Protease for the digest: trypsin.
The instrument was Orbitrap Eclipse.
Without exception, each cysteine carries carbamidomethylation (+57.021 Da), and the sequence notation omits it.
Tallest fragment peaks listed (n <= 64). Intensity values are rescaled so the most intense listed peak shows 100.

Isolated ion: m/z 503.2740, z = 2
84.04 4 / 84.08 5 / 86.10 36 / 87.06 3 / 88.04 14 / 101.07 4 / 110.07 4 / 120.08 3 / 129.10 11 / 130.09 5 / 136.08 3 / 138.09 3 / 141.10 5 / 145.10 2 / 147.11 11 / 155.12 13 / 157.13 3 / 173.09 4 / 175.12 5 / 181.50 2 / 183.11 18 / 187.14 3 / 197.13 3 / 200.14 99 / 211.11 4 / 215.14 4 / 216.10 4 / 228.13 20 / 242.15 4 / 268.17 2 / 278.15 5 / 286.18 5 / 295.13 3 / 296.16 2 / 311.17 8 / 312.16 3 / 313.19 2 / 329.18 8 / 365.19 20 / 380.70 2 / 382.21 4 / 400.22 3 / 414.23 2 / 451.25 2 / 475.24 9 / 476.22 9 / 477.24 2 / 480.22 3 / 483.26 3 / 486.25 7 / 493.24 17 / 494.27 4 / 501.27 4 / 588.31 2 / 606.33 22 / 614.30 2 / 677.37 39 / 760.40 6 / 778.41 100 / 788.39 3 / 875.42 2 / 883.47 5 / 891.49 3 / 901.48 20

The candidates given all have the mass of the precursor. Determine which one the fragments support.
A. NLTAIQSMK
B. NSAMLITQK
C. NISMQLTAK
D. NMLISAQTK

A.

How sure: 99%
Peak annotations: [(147.11, "y1"), (278.15, "y2"), (365.19, "y3"), (493.24, "y4"), (606.33, "y5"), (677.37, "y6"), (778.41, "y7"), (891.49, "y8"), (228.13, "b2"), (329.18, "b3"), (400.22, "b4"), (129.10, "y1-H2O"), (130.09, "y1-NH3"), (475.24, "y4-H2O"), (476.22, "y4-NH3"), (760.40, "y7-H2O"), (380.70, "y7-H2O^2+"), (211.11, "b2-NH3"), (311.17, "b3-H2O"), (312.16, "b3-NH3"), (382.21, "b4-H2O"), (87.06, "a1"), (200.14, "a2"), (494.27, "parent-H2O^2+"), (145.10, "int. TA-CO"), (173.09, "int. TA"), (187.14, "int. LT-CO"), (197.13, "int. LT-H2O"), (215.14, "int. LT"), (216.10, "int. QS"), (242.15, "int. IQ"), (268.17, "int. LTA-H2O"), (286.18, "int. LTA"), (313.19, "int. AIQ"), (414.23, "int. TAIQ"), (84.04, "immonium Q-NH3"), (84.08, "immonium K-NH3"), (86.10, "immonium L/I"), (101.07, "immonium Q")]